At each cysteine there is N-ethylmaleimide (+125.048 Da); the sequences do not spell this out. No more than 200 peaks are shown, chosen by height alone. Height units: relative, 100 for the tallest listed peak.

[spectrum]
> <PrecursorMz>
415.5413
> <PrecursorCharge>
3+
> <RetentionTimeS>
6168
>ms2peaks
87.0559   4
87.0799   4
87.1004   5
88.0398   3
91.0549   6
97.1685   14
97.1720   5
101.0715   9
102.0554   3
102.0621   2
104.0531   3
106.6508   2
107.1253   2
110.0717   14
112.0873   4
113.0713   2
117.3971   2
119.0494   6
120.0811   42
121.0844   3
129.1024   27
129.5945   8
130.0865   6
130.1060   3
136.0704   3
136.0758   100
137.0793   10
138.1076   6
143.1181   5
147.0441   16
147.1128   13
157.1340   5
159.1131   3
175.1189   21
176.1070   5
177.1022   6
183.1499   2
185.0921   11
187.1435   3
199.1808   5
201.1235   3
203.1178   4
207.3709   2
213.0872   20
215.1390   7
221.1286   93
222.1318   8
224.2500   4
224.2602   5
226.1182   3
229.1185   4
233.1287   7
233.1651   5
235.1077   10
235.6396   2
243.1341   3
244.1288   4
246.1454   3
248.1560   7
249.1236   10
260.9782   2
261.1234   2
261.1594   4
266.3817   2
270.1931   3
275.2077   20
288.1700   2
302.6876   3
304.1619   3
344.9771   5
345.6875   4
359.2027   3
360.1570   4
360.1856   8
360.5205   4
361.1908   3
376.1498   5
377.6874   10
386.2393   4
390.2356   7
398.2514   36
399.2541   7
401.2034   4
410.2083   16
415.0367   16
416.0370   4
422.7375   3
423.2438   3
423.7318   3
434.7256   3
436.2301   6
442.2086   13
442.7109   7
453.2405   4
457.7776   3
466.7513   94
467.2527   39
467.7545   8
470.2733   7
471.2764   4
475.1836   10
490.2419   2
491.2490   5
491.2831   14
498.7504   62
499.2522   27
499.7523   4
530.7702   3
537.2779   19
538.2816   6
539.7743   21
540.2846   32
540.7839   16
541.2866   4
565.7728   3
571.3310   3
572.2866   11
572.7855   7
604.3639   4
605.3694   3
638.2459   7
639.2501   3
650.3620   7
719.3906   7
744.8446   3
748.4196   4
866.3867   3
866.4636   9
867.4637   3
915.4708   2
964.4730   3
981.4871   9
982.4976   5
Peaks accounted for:
* 175.1189 = y_1
* 304.1619 = y_2
* 377.6874 = y_5++
* 442.2086 = y_6++
* 498.7504 = y_7++
* 572.2866 = y_8++
* 249.1236 = b_2
* 491.2490 = b_4
* 345.6875 = y_5-CH4SO++
* 866.3867 = y_6-NH3
* 410.2083 = y_6-CH4SO++
* 466.7513 = y_7-CH4SO++
* 490.2419 = y_7-NH3++
* 540.2846 = y_8-CH4SO++
* 221.1286 = a_2
* 102.0554 = imm E
* 104.0531 = imm M
* 112.0873 = imm R-NH3
* 120.0811 = imm F
* 121.0844 = imm F isotope
* 222.1318 = a_2 isotope
* 442.7109 = y_6++ isotope
* 467.2527 = y_7-CH4SO++ isotope
* 467.7545 = y_7-CH4SO++ 2nd isotope
* 499.2522 = y_7++ isotope
* 499.7523 = y_7++ 2nd isotope
* 540.7839 = y_8-CH4SO++ isotope
* 541.2866 = y_8-CH4SO++ 2nd isotope
* 572.7855 = y_8++ isotope
Sequences that fit:
1. TFIEM[Oxidation]FRER (very high)
PTMs: oxidation on M5 | Monoisotopic mass: 1243.6019 Da | Mass error: +0.1 ppm | Cleavages seen: 6 of 8 | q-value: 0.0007 | Protein's organism: Drosophila melanogaster | Residues whose order the peaks leave open: M5-R7
Probable co-eluting peptide: YPDFDLTDKK (3+), giving y_1 147.1128, b_2 261.1234, y_2 275.2077, b_3 376.1498, y_3 390.2356, y_4 491.2831, y_5 604.3639, b_5 638.2459, y_6 719.3906, y_7 866.4636, y_8 981.4871

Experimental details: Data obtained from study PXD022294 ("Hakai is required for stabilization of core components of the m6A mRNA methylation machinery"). Derived from Drosophila melanogaster. Sample details: strain: S2R+; material: cells; genotype: control knockdown (lacZ dsRNA). Proteins were cut into peptides with trypsin. Acquisition details: instrument Q Exactive Plus, fragmentation HCD.